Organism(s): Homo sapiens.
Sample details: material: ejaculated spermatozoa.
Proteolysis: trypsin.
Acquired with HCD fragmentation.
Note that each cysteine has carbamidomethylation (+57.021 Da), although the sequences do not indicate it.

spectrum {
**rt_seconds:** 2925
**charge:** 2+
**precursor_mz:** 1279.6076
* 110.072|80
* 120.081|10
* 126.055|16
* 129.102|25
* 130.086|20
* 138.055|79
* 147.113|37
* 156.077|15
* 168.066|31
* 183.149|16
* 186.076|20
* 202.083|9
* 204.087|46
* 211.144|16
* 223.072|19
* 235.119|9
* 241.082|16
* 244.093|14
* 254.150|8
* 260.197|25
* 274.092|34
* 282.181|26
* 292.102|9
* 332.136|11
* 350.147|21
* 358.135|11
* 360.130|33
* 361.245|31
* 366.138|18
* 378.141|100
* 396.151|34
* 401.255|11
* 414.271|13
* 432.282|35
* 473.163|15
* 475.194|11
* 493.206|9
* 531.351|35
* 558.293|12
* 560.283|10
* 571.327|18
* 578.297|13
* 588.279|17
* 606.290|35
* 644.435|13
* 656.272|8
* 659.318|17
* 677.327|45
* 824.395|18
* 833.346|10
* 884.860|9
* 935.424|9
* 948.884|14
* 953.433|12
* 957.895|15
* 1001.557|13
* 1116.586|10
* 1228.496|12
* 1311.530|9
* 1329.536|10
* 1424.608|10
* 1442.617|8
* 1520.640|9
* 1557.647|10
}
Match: (ac)-ESHPLAFECDTLDNNEIVATIK
Match confidence: 0.99
Molecular formula: C110H172N28O40S
Theoretical neutral mass: 2557.2006 Da
Matched intensity: 68%
Bond coverage: 16 of 21
Neutral mass: 2557.201 Da
Fragment matches:
* 110.07 = imm. H
* 120.08 = imm. F
* 129.10 = y1-H2O
* 130.09 = y1-NH3
* 147.11 = y1
* 183.15 = internal-PL-CO
* 211.14 = internal-PL
* 235.12 = internal-HP
* 241.08 = b2-H2O
* 244.09 = internal-NE
* 260.20 = y2
* 282.18 = internal-PLA
* 358.14 = internal-NNE
* 361.25 = y3
* 378.14 = b3-H2O
* 396.15 = b3
* 414.27 = y4-H2O
* 432.28 = y4
* 473.16 = internal-DNNE
* 475.19 = b4-H2O
* 493.21 = b4
* 531.35 = y5
* 558.29 = internal-PLAFE
* 578.30 = a5
* 588.28 = b5-H2O
* 606.29 = b5
* 644.44 = y6
* 656.27 = b11-H2O++
* 659.32 = b6-H2O
* 677.33 = b6
* 824.40 = b7
* 884.86 = b15-NH3++
* 935.42 = b8-H2O
* 948.88 = b16-H2O++
* 953.43 = b8
* 957.90 = b16++
* 1001.56 = y9
* 1116.59 = y10
* 1228.50 = b10
* 1311.53 = b11-H2O
* 1329.54 = b11
* 1424.61 = b12-H2O
* 1442.62 = b12
* 1557.65 = b13